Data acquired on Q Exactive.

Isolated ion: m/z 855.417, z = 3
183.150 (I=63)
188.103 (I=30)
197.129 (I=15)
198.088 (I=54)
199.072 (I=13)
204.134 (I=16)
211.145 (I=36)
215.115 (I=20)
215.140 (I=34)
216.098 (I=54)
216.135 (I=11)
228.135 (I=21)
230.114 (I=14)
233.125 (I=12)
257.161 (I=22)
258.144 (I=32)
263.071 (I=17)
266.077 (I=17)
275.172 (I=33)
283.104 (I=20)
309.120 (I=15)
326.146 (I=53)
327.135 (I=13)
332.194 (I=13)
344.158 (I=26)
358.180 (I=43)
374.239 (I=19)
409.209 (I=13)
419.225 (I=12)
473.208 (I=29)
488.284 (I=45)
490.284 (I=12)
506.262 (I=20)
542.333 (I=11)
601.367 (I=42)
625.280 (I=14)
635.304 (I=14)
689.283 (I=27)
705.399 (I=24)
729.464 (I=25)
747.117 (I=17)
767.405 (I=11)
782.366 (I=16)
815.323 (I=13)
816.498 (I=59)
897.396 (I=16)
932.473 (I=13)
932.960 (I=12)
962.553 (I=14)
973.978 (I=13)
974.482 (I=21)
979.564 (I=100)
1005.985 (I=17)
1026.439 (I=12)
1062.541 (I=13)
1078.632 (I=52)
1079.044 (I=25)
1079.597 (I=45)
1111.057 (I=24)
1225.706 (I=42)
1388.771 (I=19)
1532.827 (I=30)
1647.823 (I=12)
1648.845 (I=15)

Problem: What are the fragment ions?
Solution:
979.564: y8
183.150: internal PI-CO
816.498: y7
198.088: b2-H2O
216.098: b2
326.146: b3-H2O
1078.632: y9
488.284: y4
358.180: internal PIM[+15.9949]
601.367: y5
1225.706: y10
211.145: internal PI
275.172: y2
258.144: y2-NH3
188.103: a2
1532.827: y13
473.208: internal PIM[+15.9949]N[+0.9840]
689.283: internal PIM[+15.9949]N[+0.9840]TN[+0.9840]
344.158: b3
1079.044: y19-CH4SO(2+)
729.464: y6
1111.057: y19(2+)
257.161: y2-H2O
974.482: y17-CH4SO(2+)+i
228.135: internal LN
374.239: y3
1388.771: y11
263.071: internal M[+15.9949]N[+0.9840]
1005.985: y17(2+)
1648.845: y14+i
230.114: internal TQ
962.553: y8-NH3
932.473: y16(2+)
973.978: y17-CH4SO(2+)
327.135: b3-NH3
1062.541: y18(2+)
199.072: b2-NH3
932.960: y16(2+)+i
1647.823: y14
490.284: y8(2+)
216.135: internal SK

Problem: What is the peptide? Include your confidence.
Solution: NTQPIM[+15.9949]N[+0.9840]TN[+0.9840]GSYFVYSKLNVQK
Reliability: high, 99%
Alternatives: none found

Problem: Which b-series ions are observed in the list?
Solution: b2 and b3.

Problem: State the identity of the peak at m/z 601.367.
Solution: m/z 601.367, ion y5, the last 5 residues (LNVQK), charge 1+.

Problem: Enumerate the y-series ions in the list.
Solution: y2, y3, y4, y5, y6, y7, y8, y9, y10, y11, y13, y14, y16, y17, y18 and y19.